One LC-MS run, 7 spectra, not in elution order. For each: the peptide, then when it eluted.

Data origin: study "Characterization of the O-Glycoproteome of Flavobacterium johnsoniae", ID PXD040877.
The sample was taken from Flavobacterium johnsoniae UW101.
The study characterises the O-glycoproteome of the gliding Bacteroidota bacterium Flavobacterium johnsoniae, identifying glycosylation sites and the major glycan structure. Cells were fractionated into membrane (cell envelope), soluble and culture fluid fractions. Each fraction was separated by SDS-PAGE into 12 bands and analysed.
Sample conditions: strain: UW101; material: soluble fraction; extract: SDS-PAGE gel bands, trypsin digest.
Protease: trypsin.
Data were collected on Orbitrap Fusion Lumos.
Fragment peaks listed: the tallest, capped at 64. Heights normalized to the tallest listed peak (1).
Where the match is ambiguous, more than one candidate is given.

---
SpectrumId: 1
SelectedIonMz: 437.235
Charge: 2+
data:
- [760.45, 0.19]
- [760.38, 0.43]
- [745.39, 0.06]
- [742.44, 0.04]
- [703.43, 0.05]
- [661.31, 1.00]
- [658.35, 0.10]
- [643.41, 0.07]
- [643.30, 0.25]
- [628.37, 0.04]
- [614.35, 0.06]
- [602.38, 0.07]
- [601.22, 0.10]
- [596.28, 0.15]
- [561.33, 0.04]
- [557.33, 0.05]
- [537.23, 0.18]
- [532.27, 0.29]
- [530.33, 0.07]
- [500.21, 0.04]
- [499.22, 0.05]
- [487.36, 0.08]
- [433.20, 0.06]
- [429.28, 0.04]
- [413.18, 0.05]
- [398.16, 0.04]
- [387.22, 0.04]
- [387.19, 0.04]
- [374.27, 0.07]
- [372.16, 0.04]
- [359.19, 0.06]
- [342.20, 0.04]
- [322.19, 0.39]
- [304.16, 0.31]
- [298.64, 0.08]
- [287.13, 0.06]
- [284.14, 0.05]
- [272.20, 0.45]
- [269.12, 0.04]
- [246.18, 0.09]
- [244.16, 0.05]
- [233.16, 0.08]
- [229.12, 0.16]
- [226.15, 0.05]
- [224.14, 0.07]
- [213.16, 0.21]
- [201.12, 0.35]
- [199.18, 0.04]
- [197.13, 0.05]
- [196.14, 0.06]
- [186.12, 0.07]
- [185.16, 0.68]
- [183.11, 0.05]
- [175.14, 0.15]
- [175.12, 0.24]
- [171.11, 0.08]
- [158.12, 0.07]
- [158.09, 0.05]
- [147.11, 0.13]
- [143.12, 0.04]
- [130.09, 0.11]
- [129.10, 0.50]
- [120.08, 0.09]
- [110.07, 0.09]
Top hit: IVEVEER, probability 99%
Fragment assignments: 158.09: y1-NH3, 175.12: y1, 185.16: a2, 201.12: internal VE-CO, 213.16: b2, 229.12: internal VE, 287.13: y2-NH3, 304.16: y2, 342.20: b3, 433.20: y3, 532.27: y4, 643.30: y5-H2O, 661.31: y5, 760.38: y6
RT (min): 22.4

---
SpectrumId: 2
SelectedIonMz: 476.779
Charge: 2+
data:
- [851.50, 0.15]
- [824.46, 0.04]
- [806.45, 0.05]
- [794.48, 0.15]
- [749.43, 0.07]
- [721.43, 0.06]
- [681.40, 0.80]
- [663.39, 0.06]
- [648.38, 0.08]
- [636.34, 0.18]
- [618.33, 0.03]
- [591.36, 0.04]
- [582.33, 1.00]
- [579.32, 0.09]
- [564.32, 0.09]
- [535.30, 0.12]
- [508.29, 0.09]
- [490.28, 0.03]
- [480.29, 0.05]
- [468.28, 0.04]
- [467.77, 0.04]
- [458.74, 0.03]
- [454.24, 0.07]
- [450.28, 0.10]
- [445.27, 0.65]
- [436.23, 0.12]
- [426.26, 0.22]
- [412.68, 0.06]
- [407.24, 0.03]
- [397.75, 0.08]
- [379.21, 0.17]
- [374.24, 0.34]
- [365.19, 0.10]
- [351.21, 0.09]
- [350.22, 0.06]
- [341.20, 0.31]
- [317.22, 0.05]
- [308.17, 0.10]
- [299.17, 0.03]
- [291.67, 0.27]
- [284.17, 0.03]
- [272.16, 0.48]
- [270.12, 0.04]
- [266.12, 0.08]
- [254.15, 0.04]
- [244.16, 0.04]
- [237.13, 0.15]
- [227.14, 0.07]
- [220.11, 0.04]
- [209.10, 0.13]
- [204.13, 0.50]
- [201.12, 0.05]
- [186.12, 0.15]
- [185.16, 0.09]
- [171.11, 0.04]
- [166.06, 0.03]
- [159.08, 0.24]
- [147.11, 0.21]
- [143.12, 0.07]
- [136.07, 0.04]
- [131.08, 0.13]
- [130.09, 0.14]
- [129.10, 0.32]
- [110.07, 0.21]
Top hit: TGIVHAGIGK, probability 99%
Fragment assignments: 110.07: imm. H, 129.10: y1-H2O, 130.09: y1-NH3, 131.08: a2, 143.12: internal GI-CO, 147.11: y1, 159.08: b2, 171.11: internal GI, 186.12: y2-H2O, 204.13: y2, 209.10: internal HA, 237.13: internal VH, 244.16: a3, 254.15: b3-H2O, 266.12: internal HAG, 272.16: b3, 291.67: y6++, 299.17: internal AGIG, 308.17: internal VHA, 317.22: y3, 341.20: y7++, 350.22: internal IVH, 365.19: internal VHAG, 374.24: y4, 379.21: internal HAGI, 397.75: y8++, 407.24: internal GIVH, 426.26: y9++, 445.27: y5, 467.77: parent-H2O++, 468.28: parent-H2O++ 13C, 480.29: a5, 490.28: b5-H2O, 508.29: b5, 579.32: b6, 582.33: y6, 618.33: b7-H2O, 636.34: b7, 681.40: y7, 721.43: a8, 749.43: b8, 794.48: y8, 806.45: b9, 851.50: y9
RT (min): 21.9

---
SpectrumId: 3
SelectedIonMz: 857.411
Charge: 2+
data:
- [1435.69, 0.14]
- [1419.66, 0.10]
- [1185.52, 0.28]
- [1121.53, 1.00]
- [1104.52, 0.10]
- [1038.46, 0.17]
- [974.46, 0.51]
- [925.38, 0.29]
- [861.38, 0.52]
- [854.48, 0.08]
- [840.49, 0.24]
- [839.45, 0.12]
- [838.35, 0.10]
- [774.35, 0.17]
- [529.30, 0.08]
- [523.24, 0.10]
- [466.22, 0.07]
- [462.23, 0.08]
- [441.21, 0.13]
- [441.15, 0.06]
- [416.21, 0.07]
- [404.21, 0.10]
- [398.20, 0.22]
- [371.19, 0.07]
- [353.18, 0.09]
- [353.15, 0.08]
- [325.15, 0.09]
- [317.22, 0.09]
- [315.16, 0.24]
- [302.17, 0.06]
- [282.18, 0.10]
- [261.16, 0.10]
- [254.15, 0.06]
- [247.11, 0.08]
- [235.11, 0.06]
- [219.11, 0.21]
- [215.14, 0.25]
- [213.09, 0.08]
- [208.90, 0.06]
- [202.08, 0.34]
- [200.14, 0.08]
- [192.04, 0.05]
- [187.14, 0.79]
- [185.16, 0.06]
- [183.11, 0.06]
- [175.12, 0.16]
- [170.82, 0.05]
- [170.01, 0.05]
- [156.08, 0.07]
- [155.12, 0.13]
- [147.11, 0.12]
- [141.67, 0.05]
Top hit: TISNIFLSSNWM[Oxidation]ER, probability 99%
Fragment assignments: 175.12: y1, 187.14: a2, 215.14: b2, 302.17: b3, 315.16: internal ISN, 398.20: b4-H2O, 416.21: b4, 462.23: internal SNIF, 529.30: b5, 774.35: y6-CH4SO, 838.35: y6, 861.38: y7-CH4SO, 925.38: y7, 974.46: y8-CH4SO, 1038.46: y8, 1121.53: y9-CH4SO, 1185.52: y9, 1435.69: y12-CH4SO
RT (min): 38.8

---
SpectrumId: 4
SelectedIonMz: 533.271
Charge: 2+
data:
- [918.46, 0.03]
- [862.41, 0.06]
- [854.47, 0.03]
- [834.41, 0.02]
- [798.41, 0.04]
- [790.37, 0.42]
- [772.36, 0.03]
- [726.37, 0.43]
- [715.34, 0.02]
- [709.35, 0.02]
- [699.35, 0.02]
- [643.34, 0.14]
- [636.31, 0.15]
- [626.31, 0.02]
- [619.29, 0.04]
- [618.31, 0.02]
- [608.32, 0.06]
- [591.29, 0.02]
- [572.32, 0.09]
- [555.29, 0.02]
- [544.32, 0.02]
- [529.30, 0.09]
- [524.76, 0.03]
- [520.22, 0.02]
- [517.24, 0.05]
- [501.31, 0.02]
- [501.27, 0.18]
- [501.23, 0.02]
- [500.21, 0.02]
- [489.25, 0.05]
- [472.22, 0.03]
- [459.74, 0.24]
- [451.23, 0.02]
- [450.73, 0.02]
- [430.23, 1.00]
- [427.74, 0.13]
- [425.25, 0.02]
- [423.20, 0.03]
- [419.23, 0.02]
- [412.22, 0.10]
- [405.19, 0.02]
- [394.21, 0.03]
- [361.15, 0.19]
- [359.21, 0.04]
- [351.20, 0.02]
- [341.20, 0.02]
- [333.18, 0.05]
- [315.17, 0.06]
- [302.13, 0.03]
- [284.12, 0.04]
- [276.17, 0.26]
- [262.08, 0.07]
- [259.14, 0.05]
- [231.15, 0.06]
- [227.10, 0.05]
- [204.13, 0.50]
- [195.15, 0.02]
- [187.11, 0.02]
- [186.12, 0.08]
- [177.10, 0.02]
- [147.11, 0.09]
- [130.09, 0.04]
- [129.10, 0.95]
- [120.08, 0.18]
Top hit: FKM[Oxidation]NVPEGK, probability 99%
Fragment assignments: 120.08: imm. F, 129.10: y1-H2O, 130.09: y1-NH3, 147.11: y1, 186.12: y2-H2O, 187.11: y2-NH3, 204.13: y2, 227.10: internal PE, 259.14: b2-NH3, 262.08: internal M[Oxidation]N, 276.17: b2, 284.12: internal PEG, 315.17: y3-H2O, 333.18: y3, 359.21: b3-CH4SO, 361.15: internal M[Oxidation]NV, 405.19: b3-H2O, 412.22: y4-H2O, 423.20: b3, 427.74: y8-CH4SO++, 430.23: y4, 450.73: y8-H2O++, 451.23: y8-NH3++, 459.74: y8++, 489.25: internal KM[Oxidation]NV, 501.27: parent-CH4SO++, 520.22: b4-NH3, 524.76: parent-NH3++, 529.30: y5, 572.32: b5-CH4SO, 608.32: a5, 618.31: b5-H2O, 619.29: b5-NH3, 626.31: y6-NH3, 636.31: b5, 643.34: y6, 726.37: y7-CH4SO, 772.36: y7-H2O, 790.37: y7, 798.41: b7-CH4SO, 834.41: a7, 854.47: y8-CH4SO, 862.41: b7, 918.46: y8
RT (min): 19.4

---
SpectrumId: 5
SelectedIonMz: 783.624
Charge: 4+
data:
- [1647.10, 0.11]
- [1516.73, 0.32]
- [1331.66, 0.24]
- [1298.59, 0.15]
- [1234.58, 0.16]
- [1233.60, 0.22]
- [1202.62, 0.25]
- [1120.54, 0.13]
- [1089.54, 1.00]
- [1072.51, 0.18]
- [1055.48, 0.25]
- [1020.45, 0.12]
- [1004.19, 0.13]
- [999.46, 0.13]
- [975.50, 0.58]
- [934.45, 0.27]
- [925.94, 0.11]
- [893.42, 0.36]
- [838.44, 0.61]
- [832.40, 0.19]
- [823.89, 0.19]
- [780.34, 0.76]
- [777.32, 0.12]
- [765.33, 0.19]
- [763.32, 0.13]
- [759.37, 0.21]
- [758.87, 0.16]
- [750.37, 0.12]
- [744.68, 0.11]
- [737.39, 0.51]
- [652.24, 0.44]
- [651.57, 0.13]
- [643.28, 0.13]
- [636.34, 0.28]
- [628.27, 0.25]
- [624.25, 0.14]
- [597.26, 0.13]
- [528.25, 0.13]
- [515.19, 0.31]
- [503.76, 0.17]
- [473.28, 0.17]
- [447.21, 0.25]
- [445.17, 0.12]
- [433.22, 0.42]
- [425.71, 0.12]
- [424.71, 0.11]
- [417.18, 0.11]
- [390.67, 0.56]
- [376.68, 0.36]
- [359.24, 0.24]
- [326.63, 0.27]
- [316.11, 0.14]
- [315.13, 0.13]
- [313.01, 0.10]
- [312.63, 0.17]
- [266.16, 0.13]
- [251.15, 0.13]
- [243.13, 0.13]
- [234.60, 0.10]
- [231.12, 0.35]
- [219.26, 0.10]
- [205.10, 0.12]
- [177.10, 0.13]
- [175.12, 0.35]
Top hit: KHFDDHIIEEGFFGQEINHTTYNLAR, probability 99%
Fragment assignments: 175.12: y1, 177.10: internal GF-CO, 205.10: internal GF, 243.13: internal IE, 251.15: internal HI, 266.16: b2, 315.13: internal GQE, 316.11: internal EEG, 359.24: y3, 390.67: b6++, 447.21: b7++, 473.28: y4, 503.76: b8++, 515.19: internal HFDD, 528.25: b4, 636.34: y5, 643.28: b5, 737.39: y6, 750.37: y13-NH3++, 758.87: y13++, 759.37: y13++ 13C, 763.32: b6-NH3, 780.34: b6, 823.89: y14-NH3++, 832.40: y14++, 838.44: y7, 893.42: b7, 925.94: y16-NH3++, 934.45: y16++, 975.50: y8, 1072.51: y9-NH3, 1089.54: y9, 1202.62: y10, 1331.66: y11, 1516.73: y13
RT (min): 33.9

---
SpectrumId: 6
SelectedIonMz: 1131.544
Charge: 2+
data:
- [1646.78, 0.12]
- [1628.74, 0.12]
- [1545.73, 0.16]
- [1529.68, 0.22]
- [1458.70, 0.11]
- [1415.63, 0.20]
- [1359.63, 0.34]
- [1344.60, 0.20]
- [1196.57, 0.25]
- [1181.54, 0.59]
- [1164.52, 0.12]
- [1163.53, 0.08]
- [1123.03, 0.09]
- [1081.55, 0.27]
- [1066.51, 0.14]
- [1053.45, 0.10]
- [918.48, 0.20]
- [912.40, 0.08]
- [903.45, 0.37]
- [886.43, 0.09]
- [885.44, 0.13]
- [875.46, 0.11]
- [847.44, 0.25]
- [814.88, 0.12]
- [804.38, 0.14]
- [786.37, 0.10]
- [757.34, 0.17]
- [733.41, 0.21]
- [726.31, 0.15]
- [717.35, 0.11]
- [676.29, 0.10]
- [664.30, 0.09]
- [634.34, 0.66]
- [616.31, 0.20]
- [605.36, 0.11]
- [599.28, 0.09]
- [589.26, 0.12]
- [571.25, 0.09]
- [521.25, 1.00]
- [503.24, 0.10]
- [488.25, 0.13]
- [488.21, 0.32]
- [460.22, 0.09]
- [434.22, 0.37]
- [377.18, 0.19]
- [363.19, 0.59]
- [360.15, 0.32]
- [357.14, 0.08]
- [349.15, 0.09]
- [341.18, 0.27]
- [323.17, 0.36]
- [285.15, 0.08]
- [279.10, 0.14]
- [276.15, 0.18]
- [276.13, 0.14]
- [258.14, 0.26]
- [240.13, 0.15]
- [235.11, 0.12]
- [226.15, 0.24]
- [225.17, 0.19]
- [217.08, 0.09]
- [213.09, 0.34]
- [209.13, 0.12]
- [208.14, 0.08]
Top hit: KPDFQTSVYDYANVLSASEK, probability 99%
Fragment assignments: 208.14: b2-H2O, 209.13: b2-NH3, 213.09: internal PD, 217.08: internal SE, 226.15: b2, 235.11: internal YA, 258.14: y2-H2O, 276.13: internal FQ, 276.15: y2, 279.10: internal YD, 285.15: internal ANV, 323.17: b3-H2O, 341.18: b3, 349.15: internal YAN, 360.15: internal PDF, 363.19: y3, 377.18: internal FQT, 434.22: y4, 488.21: internal PDFQ, 488.25: b4, 503.24: y5-H2O, 521.25: y5, 589.26: internal PDFQT, 599.28: b5-NH3, 634.34: y6, 676.29: internal PDFQTS, 717.35: b6, 733.41: y7, 786.37: b7-H2O, 804.38: b7, 814.88: b14++, 847.44: y8, 875.46: a8, 885.44: b8-H2O, 886.43: b8-NH3, 903.45: b8, 918.48: y9, 1066.51: b9, 1081.55: y10, 1123.03: parent-NH3++, 1163.53: b10-H2O, 1164.52: b10-NH3, 1181.54: b10, 1196.57: y11, 1344.60: b11, 1359.63: y12, 1415.63: b12, 1458.70: y13, 1529.68: b13, 1545.73: y14, 1628.74: b14, 1646.78: y15
RT (min): 37.0

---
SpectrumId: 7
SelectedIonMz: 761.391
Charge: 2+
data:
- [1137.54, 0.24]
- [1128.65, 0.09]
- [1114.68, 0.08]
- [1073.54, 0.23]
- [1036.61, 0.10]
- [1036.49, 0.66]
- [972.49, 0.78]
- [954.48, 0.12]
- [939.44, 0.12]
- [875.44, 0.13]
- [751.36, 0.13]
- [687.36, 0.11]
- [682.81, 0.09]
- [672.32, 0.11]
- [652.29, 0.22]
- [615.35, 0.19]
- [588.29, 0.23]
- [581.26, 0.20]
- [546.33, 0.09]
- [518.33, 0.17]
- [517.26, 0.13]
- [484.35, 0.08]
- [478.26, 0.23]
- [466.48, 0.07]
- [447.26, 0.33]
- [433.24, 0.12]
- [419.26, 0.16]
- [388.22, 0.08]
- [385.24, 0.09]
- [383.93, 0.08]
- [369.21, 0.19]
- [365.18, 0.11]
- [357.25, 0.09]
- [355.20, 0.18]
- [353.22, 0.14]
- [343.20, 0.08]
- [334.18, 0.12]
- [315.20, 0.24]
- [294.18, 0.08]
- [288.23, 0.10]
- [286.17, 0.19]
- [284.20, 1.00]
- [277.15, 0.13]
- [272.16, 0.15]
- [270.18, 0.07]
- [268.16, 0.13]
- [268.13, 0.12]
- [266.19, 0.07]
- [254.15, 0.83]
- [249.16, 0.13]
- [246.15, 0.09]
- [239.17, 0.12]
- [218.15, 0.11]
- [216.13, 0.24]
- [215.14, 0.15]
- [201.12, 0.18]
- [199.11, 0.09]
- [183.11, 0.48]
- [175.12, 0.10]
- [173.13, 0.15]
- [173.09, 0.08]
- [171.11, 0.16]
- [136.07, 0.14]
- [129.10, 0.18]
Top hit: VTALTPSTVATDM[Oxidation]AK, probability 99%
Fragment assignments: 129.10: y1-H2O, 173.13: a2, 183.11: b2-H2O, 201.12: b2, 218.15: y2, 254.15: b3-H2O, 268.16: internal TAL-H2O, 272.16: b3, 286.17: internal TAL, 357.25: a4, 365.18: y3, 385.24: b4, 517.26: y5-CH4SO, 581.26: y5, 588.29: y6-CH4SO, 652.29: y6, 687.36: y7-CH4SO, 751.36: y7, 875.44: y9-CH4SO, 939.44: y9, 972.49: y10-CH4SO, 1036.49: y10, 1073.54: y11-CH4SO, 1137.54: y11
RT (min): 28.0